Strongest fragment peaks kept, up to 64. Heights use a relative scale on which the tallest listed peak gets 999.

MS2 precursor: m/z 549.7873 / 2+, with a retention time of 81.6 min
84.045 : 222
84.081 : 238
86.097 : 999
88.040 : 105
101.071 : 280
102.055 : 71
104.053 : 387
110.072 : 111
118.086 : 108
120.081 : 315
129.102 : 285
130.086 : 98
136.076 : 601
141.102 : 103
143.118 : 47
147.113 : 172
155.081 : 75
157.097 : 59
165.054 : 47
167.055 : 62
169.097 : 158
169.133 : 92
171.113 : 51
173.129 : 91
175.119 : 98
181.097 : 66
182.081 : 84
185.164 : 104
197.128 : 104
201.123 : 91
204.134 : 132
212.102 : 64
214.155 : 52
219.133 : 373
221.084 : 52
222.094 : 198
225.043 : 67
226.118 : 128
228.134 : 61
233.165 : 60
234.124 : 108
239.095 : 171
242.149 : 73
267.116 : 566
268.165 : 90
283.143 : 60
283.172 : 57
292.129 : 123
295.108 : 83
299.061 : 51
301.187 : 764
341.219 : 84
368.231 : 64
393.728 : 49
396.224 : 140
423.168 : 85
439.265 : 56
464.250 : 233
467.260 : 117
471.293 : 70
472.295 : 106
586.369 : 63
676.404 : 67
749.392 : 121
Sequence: MYQLVYPGK [0.99]
PTMs: none
Calculated mass: 1097.5580 Da
Precursor neutral mass: 1097.560 Da
Ion assignments: 84.045 is imm(Q-NH3), 84.081 is imm(K-NH3), 86.097 is imm(L/I), 101.071 is imm(Q), 104.053 is imm(M), 129.102 is y1-H2O, 130.086 is y1-NH3, 136.076 is imm(Y), 147.113 is y1, 155.081 is internal-PG, 204.134 is y2, 214.155 is internal-QL-CO, 242.149 is internal-QL, 267.116 is a2, 292.129 is internal-YQ, 295.108 is b2, 301.187 is y3, 341.219 is internal-QLV, 423.168 is b3, 464.250 is y4, 676.404 is y6

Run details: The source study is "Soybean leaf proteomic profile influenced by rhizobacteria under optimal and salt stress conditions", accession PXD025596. The sample originates from Glycine max. Experimental condition: material: leaf; setting: growth chamber, vermiculite; time: 28 days after planting. Digestion was done with trypsin. Spectra from Q Exactive HF.